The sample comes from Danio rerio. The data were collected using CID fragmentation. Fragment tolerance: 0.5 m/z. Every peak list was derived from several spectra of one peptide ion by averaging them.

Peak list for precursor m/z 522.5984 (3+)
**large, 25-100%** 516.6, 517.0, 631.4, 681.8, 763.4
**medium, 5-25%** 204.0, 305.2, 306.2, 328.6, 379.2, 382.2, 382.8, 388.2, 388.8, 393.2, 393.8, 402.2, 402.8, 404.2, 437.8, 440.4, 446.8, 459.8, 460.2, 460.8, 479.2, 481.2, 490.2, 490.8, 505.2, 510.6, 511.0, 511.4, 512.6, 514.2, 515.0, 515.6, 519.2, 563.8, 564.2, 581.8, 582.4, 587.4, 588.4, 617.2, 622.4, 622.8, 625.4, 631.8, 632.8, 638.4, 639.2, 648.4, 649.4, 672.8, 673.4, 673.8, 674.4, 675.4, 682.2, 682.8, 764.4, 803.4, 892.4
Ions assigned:
- y3, 305.2
- y4, 404.2
- y5, 519.2
- y6, 648.4
- y7, 763.4
- y7++, 382.2
- y8, 892.4
- y8++, 446.8
- y9++, 490.2
- y10++, 563.8
- b4, 440.4
- b5, 587.4
- b6, 674.4
- b7, 803.4
- b7++, 402.2
- b8++, 459.8
- b10++, 581.8
- b11++, 631.8
- b12++, 681.8
- precursor-H2O+++, 516.6
- b5 M+1, 588.4
- y6 M+1, 649.4
- b6 M+1, 675.4
- y7 M+1, 764.4
Putative IDs:
1) RIGIFSEDEDVTGK, probability 99%
Molecular formula: C67H108N18O25